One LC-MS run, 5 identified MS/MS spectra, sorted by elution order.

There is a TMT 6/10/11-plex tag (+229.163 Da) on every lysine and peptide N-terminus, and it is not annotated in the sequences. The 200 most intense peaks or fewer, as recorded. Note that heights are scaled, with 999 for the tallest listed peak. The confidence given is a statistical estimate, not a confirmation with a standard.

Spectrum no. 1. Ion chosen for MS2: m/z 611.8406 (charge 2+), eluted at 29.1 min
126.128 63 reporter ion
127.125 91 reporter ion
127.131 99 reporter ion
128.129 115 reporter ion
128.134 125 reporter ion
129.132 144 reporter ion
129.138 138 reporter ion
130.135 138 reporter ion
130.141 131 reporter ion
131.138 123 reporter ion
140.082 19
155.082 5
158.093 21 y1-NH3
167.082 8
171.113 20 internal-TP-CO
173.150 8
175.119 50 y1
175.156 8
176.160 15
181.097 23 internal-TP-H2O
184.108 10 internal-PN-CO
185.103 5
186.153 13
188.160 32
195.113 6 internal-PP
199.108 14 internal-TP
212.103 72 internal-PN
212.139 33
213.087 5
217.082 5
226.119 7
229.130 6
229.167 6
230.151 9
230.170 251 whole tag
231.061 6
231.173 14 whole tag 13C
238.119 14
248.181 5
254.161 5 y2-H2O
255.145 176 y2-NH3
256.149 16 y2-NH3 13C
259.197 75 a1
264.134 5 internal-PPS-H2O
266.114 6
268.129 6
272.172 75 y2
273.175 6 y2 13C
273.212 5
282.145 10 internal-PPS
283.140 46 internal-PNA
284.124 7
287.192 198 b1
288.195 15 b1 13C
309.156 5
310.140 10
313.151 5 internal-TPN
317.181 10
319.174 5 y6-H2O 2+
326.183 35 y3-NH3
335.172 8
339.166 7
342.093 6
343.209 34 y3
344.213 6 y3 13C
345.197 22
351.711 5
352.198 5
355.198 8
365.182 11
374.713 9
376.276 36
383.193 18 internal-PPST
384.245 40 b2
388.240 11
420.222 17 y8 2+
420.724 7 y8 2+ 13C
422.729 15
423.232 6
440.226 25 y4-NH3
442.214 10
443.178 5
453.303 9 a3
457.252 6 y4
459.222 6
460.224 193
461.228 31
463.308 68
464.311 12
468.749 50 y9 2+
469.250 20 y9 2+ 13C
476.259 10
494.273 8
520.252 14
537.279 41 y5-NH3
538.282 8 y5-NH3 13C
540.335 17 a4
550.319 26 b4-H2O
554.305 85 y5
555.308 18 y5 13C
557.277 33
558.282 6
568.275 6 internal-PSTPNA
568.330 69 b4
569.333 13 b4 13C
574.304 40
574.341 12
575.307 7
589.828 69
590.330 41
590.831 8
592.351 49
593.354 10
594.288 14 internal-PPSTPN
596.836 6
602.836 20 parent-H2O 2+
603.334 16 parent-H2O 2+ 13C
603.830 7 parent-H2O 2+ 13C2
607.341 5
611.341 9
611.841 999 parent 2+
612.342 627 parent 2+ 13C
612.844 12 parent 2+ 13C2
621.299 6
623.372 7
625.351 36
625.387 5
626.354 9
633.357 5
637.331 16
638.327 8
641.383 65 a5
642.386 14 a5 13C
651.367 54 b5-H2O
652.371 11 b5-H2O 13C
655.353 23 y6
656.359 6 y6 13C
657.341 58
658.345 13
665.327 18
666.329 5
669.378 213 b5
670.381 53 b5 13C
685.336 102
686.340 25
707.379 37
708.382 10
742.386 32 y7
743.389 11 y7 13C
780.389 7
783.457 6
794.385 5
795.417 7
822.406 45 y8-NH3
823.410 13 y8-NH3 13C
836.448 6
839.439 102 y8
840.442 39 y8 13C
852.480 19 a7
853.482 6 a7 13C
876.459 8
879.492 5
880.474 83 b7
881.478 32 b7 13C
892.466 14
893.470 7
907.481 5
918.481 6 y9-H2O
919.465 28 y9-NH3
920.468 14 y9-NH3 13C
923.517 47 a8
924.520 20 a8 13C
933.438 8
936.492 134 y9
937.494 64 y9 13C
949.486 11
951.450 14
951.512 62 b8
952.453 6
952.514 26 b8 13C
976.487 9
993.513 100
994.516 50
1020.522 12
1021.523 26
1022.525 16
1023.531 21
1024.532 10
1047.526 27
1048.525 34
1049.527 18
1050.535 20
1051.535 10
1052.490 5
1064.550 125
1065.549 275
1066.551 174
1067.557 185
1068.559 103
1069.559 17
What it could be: {"GPPSTPNAPR": "high, 99%"}
Apparently also in the isolation window: DDPQPTEDDESK (3+), giving 376.276: y1, 460.224: b2, 463.308: y2, 557.277: b3, 592.351: y3, 685.336: b4, 707.379: y4, 951.450: y6, 1052.490: y7

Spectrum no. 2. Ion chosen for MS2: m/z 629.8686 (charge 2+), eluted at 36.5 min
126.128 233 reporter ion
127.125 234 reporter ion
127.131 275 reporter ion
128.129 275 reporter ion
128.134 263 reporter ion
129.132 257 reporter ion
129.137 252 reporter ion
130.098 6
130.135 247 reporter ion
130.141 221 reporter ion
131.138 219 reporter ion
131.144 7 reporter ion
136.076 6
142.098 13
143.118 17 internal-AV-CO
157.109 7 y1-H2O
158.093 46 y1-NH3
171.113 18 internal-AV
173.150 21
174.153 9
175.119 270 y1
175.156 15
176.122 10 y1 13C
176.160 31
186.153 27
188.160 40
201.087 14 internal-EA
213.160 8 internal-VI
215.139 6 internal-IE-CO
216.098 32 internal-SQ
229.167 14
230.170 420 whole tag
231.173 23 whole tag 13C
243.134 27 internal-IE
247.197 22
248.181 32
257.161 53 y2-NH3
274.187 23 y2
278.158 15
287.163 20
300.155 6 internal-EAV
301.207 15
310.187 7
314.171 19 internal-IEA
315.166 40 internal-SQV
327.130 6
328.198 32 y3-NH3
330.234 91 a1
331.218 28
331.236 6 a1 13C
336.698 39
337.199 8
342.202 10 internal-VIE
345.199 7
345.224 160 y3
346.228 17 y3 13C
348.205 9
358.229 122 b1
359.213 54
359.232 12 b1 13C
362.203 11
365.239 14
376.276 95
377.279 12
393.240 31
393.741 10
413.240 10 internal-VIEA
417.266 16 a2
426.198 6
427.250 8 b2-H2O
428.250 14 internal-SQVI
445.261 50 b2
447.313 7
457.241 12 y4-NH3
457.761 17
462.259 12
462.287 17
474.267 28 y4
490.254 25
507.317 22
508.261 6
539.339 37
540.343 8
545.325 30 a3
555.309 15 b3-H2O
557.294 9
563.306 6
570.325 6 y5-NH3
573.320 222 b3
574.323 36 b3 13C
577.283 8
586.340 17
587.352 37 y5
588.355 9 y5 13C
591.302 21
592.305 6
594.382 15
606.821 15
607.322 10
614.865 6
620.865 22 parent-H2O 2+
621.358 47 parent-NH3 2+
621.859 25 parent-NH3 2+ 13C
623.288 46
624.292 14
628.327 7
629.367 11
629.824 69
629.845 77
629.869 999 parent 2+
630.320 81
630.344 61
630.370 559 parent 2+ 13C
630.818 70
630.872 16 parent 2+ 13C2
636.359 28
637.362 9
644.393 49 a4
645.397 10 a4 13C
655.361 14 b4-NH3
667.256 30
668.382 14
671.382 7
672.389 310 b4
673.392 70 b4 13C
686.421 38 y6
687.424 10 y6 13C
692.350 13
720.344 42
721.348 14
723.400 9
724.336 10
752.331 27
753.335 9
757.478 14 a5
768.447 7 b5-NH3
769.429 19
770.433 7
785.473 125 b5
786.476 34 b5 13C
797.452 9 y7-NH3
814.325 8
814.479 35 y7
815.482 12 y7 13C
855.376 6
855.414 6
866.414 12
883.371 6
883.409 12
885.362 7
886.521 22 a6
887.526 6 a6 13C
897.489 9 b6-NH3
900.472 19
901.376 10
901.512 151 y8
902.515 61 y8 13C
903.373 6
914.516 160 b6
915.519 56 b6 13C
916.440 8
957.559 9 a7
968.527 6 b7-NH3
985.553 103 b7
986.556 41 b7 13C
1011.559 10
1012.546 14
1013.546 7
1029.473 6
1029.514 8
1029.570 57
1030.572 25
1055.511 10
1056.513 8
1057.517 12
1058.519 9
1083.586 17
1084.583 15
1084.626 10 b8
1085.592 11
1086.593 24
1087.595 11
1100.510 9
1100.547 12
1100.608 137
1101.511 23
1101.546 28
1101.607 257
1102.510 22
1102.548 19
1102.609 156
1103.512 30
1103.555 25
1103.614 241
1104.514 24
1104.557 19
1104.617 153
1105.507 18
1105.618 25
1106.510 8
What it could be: {"QSQVIEAVR": "high, 99%"}

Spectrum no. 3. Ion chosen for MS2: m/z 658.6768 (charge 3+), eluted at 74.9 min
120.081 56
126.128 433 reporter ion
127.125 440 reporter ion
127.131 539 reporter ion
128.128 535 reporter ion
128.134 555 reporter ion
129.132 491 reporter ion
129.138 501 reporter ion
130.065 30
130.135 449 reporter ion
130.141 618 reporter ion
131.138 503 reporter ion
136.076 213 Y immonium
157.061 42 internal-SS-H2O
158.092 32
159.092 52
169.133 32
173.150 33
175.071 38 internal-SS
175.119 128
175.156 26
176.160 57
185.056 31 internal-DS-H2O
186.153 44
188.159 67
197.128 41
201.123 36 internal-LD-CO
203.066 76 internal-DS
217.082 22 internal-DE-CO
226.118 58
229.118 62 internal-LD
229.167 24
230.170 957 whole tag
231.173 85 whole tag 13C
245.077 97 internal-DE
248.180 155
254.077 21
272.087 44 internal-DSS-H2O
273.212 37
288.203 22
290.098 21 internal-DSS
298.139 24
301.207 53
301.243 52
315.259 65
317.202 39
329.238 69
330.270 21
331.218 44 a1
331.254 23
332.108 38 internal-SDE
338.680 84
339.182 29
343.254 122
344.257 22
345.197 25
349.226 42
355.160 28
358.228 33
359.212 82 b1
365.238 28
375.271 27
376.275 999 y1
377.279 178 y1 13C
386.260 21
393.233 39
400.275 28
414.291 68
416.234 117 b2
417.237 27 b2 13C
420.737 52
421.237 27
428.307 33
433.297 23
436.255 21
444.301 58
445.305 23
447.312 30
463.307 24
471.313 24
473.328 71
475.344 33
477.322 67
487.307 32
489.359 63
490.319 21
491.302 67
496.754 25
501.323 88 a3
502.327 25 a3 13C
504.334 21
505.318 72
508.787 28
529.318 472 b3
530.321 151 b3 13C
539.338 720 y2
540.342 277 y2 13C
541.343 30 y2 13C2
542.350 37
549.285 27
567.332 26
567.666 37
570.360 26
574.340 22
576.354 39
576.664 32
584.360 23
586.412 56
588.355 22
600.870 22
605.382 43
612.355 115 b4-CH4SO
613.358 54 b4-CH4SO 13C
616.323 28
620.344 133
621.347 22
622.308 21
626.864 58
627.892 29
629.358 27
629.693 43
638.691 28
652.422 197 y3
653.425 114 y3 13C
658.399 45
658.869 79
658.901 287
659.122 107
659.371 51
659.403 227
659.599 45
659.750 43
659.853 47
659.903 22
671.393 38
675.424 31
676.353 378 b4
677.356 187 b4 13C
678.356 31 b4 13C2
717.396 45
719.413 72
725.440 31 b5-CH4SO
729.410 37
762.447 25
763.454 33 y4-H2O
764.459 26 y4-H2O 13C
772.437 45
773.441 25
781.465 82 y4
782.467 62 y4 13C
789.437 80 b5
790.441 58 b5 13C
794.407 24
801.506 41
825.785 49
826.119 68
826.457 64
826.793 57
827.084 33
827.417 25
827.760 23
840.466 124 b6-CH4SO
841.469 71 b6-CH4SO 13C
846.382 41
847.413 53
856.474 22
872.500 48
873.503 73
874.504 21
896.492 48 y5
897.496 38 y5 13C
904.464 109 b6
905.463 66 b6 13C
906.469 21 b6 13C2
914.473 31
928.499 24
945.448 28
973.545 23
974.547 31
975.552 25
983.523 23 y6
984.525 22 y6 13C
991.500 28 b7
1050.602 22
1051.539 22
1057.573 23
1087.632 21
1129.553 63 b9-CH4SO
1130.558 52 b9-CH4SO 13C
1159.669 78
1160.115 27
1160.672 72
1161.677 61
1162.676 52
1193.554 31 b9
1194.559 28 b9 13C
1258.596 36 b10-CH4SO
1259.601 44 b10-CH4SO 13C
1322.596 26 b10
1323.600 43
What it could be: {"EGLM[+15.9949]LDSSDELYK": "high, 99%"}

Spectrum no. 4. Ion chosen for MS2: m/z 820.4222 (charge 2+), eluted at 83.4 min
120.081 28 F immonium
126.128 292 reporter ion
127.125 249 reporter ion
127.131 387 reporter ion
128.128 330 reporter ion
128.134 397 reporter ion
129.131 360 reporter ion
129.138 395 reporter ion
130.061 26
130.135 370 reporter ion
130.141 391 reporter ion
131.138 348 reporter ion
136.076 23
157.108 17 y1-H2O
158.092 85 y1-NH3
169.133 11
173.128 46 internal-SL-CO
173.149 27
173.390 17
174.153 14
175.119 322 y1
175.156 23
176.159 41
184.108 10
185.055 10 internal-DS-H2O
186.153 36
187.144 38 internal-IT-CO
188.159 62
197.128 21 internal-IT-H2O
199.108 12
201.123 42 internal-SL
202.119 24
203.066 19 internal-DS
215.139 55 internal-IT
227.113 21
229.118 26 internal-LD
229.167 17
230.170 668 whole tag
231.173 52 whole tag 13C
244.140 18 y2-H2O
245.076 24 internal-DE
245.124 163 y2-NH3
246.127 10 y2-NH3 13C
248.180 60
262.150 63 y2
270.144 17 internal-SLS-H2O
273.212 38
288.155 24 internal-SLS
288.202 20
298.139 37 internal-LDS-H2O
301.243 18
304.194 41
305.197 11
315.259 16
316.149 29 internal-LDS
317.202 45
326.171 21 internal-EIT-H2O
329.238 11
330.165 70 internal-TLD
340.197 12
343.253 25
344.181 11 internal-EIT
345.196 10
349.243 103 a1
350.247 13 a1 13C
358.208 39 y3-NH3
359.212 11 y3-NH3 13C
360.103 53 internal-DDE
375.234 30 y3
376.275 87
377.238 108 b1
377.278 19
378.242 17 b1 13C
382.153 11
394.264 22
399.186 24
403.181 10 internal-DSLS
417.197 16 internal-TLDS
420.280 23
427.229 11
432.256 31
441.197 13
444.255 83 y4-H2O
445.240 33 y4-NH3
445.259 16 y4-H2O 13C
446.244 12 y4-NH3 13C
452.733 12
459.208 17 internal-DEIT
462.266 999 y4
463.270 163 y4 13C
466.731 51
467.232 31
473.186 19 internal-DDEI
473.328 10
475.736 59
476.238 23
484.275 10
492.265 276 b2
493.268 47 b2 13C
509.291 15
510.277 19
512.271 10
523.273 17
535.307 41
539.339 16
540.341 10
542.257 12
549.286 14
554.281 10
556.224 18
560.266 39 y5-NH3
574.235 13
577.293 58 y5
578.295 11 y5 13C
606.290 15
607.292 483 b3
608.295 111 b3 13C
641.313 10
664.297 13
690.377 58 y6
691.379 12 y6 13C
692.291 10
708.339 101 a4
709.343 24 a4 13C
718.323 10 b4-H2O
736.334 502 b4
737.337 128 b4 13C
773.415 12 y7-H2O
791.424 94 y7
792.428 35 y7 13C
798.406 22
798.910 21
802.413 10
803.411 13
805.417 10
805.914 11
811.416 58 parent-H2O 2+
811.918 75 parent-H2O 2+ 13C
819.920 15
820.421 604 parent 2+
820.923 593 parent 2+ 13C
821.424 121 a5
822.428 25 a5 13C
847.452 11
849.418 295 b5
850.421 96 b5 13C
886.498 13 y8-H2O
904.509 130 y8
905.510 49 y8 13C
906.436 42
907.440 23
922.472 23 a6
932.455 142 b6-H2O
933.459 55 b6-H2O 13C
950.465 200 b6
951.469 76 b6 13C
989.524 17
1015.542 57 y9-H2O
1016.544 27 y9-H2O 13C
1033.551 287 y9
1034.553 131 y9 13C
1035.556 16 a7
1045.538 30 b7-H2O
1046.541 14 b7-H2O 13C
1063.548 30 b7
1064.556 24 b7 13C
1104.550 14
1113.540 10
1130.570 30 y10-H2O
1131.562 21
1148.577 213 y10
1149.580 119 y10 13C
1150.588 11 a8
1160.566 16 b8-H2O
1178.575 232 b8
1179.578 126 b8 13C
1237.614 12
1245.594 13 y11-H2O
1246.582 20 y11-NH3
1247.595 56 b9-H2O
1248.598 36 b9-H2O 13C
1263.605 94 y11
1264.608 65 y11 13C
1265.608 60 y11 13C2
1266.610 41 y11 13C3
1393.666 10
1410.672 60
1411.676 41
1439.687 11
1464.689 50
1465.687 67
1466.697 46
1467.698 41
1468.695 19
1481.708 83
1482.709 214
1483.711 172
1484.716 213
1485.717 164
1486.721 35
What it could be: {"FDDEITLDSLSR": "high, 99%"}

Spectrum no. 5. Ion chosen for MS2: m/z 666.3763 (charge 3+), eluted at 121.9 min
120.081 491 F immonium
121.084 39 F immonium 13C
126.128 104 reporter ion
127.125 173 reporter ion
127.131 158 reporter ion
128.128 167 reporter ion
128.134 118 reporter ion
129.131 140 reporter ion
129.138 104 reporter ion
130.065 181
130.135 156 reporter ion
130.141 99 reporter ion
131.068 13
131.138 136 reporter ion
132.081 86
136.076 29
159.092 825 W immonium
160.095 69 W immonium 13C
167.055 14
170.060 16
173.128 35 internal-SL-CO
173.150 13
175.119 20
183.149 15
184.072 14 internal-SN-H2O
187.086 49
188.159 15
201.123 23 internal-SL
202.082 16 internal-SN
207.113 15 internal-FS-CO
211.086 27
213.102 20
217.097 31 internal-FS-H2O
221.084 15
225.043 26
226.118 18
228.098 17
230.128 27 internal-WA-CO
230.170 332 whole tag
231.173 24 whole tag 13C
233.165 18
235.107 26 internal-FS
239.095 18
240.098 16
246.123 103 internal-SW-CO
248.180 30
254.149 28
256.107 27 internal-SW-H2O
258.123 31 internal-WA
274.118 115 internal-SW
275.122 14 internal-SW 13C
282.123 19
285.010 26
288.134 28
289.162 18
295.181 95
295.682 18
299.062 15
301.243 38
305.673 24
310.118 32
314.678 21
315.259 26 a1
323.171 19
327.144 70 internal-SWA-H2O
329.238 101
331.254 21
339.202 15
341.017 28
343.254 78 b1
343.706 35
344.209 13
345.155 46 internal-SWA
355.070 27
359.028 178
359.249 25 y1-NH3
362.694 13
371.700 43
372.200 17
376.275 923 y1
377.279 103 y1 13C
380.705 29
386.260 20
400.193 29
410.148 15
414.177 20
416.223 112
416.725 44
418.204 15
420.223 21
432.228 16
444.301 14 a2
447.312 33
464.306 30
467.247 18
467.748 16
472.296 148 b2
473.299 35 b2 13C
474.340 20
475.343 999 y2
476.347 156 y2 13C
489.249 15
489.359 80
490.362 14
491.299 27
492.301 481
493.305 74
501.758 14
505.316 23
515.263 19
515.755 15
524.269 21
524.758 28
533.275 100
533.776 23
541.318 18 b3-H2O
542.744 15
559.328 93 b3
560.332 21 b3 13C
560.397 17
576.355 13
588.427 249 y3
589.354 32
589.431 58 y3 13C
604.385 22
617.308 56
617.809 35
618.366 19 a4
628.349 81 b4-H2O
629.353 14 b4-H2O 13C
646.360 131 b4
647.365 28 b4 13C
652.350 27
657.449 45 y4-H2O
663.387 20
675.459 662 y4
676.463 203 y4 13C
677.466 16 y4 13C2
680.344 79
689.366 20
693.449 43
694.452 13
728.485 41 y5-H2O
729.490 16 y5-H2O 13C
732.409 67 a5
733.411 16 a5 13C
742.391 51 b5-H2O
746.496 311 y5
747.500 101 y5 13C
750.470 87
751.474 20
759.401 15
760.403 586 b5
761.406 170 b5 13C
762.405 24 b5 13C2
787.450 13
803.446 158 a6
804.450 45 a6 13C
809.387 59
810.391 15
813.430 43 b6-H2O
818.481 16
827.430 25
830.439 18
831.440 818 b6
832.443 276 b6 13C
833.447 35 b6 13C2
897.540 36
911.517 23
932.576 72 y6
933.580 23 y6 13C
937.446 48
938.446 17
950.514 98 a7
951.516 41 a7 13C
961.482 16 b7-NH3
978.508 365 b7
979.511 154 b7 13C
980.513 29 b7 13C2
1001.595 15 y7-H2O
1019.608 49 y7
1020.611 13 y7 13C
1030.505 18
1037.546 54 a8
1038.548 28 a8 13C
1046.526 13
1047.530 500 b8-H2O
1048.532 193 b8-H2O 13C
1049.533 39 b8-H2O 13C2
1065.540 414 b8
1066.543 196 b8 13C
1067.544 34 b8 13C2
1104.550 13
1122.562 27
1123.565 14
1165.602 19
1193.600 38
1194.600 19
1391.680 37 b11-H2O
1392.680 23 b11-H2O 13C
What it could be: {"LESSNAFSWASLVK": "high, 99%"}

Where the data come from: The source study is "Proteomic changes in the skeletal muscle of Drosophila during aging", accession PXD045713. The sample was taken from Drosophila melanogaster. Conditions of this sample: run type: fraction series; strain: w1118; material: thorax (skeletal muscle), male; mixed conditions: age 1 week and 8 weeks; fraction: 8. The proteins were cleaved with trypsin. Fragment spectra were generated by HCD and measured on Orbitrap Fusion.